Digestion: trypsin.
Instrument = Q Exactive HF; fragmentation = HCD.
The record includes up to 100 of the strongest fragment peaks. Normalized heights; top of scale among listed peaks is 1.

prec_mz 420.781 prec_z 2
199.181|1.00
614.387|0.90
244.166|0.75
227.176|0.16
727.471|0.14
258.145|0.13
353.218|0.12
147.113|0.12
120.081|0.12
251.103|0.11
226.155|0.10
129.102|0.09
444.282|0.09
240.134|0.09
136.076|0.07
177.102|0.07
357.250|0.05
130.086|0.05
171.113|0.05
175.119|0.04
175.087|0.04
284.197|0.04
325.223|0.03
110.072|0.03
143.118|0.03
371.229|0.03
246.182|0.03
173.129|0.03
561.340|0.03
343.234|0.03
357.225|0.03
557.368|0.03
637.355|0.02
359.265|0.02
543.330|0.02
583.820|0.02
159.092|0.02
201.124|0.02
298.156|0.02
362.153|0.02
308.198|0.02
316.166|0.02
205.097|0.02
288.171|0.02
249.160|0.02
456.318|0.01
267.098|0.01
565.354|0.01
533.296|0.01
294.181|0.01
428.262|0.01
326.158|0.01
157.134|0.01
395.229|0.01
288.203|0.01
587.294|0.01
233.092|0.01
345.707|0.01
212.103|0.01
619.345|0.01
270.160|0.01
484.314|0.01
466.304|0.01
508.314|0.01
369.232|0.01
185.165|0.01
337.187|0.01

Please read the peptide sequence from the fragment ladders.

The precursor ion at m/z 420.781 carries charge 2+, so its neutral mass is 839.547 Da.

Reading the y ions from the C-terminus, with water plus a proton (19.018) as the start:
y1 147.113: +128.095 = K
y2 244.166: +97.053 = P
y3 357.250: +113.084 = L/I
y4 444.282: +87.032 = S
y5 557.368: +113.086 = L/I
y6 614.387: +57.019 = G
y7 727.471: +113.084 = L/I
Subtracting the last y ion from MH+: 113.08 = L/I

Here is the b series, read from the N-terminus and starting from a proton (1.007):
b2 227.176: +226.169 = maybe L/I + L/I
b3 284.197: +57.021 = G
b5 484.314: +200.117 = a gap, perhaps L/I + S, or T + V
Difference between MH+ less water and the last b ion: 338.23 = an open gap

Answer: the peptide is LIGISLPK, with calculated mass 839.548 Da. These steps cannot tell L from I.

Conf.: 0.99
Fragment ions:
* 129.102 = y(1)-H2O
* 130.086 = y(1)-NH3
* 143.118 = internal-IG-CO
* 147.113 = y(1)
* 171.113 = internal-IG
* 173.129 = internal-IS-CO
* 199.181 = a(2)
* 201.124 = internal-IS
* 226.155 = y(2)-H2O
* 227.176 = b(2)
* 240.134 = internal-GIS-H2O
* 244.166 = y(2)
* 258.145 = internal-GIS
* 284.197 = b(3)
* 357.250 = y(3)
* 371.229 = internal-IGIS
* 444.282 = y(4)
* 456.318 = a(5)
* 466.304 = b(5)-H2O
* 484.314 = b(5)
* 557.368 = y(5)
* 614.387 = y(6)
* 727.471 = y(7)